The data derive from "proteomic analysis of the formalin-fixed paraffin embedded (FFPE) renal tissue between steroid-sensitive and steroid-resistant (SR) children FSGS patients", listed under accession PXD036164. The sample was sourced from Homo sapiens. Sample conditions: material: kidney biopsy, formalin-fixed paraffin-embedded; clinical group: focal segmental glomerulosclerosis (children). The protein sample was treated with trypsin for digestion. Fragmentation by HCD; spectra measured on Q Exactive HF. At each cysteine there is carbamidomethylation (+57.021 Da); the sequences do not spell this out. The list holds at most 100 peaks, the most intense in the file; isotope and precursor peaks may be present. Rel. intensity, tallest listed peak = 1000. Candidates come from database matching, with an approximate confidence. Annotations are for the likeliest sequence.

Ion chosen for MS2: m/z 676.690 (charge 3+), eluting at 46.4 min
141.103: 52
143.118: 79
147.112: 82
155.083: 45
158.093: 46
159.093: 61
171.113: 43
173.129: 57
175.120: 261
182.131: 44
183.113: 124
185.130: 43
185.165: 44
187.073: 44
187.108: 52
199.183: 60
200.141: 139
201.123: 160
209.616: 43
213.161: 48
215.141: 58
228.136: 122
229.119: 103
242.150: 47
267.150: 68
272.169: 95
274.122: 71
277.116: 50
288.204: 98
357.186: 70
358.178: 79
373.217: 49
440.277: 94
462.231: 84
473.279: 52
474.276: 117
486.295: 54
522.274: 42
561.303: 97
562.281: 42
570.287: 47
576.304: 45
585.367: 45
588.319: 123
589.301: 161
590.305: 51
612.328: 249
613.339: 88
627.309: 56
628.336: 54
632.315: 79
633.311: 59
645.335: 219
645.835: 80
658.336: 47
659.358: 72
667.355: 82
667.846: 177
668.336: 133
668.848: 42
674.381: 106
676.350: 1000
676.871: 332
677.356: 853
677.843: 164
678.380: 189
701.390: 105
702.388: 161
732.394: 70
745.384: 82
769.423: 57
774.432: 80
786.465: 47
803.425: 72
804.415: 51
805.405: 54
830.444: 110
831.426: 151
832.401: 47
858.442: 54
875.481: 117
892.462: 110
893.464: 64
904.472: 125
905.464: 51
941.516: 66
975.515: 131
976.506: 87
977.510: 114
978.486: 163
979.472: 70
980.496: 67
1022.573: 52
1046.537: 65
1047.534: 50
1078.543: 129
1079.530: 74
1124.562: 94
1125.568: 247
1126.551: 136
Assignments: y1 = 175.120, y4 = 462.231, y5 = 561.303, y6 = 674.381, y7 = 803.425, y8 = 904.472, y9 = 975.515, y10 = 1046.537, b2 = 228.136, b6 = 570.287, b7 = 627.309, b12 = 1124.562, y1-NH3 = 158.093, y18-NH3²⁺ = 892.462, a2 = 200.141, AGL internal = 242.150, y10 isotope = 1047.534
Interpretation: LNEAAAGLNQAATELVQ[Deamidated]ASR - 95%
Modified residues: deamidation on Q17; Formula: C84H142N26O32; Calculated mass: 2027.0283 Da; Precursor neutral mass: 2027.048 Da